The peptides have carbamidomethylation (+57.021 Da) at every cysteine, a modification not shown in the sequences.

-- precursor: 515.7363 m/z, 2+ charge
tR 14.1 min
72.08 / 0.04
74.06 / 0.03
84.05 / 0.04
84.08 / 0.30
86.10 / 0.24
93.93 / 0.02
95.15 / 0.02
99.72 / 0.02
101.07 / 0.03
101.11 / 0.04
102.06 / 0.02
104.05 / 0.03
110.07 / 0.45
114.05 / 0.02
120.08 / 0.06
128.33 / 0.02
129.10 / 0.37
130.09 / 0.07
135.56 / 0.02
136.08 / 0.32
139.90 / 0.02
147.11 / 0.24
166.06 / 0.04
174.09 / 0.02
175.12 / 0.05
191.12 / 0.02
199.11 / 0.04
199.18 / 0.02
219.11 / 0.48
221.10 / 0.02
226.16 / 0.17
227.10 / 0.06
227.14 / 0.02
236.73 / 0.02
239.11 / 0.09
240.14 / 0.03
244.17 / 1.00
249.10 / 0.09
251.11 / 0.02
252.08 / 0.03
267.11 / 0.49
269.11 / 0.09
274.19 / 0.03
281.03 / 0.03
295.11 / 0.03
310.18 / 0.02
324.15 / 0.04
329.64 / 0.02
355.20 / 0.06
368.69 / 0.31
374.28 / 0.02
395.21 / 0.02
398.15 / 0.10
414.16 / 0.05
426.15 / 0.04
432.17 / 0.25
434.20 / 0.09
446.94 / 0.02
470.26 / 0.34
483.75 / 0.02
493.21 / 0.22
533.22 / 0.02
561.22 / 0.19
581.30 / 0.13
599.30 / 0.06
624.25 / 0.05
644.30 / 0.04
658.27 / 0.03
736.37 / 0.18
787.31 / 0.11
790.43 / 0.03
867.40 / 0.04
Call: YMHEPEPK (0.99)
PTMs: none; Chemical formula: C46H67N11O14S; Error: -0.9 ppm; Intensity explained: 71%; Backbone bonds with an ion: 7 of 7; Order not fixed by the main ion series: none
Peak labels:
147.11: y1
244.17: y2
470.26: y4
599.30: y5
736.37: y6
368.69: y6 2+
867.40: y7
434.20: y7 2+
295.11: b2
432.17: b3
561.22: b4
658.27: b5
329.64: b5 2+
787.31: b6
129.10: y1-H2O
130.09: y1-NH3
226.16: y2-H2O
227.14: y2-NH3
355.20: y3-H2O
581.30: y5-H2O
414.16: b3-H2O
533.22: a4
199.11: int. EP-CO
227.10: int. EP
269.11: int. MH
324.15: int. PEP
398.15: int. MHE
493.21: int. HEPE
84.05: E-H2O immonium
84.08: K-NH3 immonium
101.11: K immonium
102.06: E immonium
104.05: M immonium
110.07: H immonium
136.08: Y immonium

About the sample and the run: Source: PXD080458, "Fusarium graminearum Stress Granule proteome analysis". The sample was taken from Fusarium graminearum. The proteins were cleaved with trypsin. Mass spectrometer used: Q Exactive.